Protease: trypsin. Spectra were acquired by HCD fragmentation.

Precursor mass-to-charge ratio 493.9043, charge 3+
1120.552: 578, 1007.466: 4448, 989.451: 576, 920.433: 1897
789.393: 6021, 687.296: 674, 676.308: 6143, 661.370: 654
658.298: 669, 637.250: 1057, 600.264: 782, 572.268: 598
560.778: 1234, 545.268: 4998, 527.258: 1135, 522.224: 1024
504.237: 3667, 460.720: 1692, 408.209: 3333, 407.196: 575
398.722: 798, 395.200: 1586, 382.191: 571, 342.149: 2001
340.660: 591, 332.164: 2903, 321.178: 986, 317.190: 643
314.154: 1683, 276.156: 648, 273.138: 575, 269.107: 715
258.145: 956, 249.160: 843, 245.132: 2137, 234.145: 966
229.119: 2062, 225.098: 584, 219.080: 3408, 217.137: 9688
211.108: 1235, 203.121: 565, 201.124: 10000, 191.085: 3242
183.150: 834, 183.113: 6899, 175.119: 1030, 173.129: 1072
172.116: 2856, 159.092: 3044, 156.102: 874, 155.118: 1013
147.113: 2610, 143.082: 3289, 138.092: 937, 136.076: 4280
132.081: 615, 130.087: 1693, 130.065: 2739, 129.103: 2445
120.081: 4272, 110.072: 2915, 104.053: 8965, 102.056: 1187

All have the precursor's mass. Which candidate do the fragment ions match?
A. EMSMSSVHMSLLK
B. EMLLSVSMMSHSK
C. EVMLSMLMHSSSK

Selected: C, EVMLSMLMHSSSK.

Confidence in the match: 99%
Peak labels: y1 = 147.113, y2 = 234.145, y3 = 321.178, y4 = 408.209, y5 = 545.268, y5²⁺ = 273.138, y6 = 676.308, y7 = 789.393, y7²⁺ = 395.200, y8 = 920.433, y8²⁺ = 460.720, y9 = 1007.466, y9²⁺ = 504.237, y10 = 1120.552, y10²⁺ = 560.778, b2 = 229.119, y1-H2O = 129.103, y1-NH3 = 130.087, y5-H2O = 527.258, y6-H2O = 658.298, y9-H2O = 989.451, b2-H2O = 211.108, b3-H2O = 342.149, a1 = 102.056, a2 = 201.124, a3 = 332.164, int. SM-CO = 191.085, int. ML-CO = 217.137, int. SM = 219.080, int. HS = 225.098, int. ML = 245.132, int. MH = 269.107, int. LMH = 382.191, imm. M = 104.053, imm. H = 110.072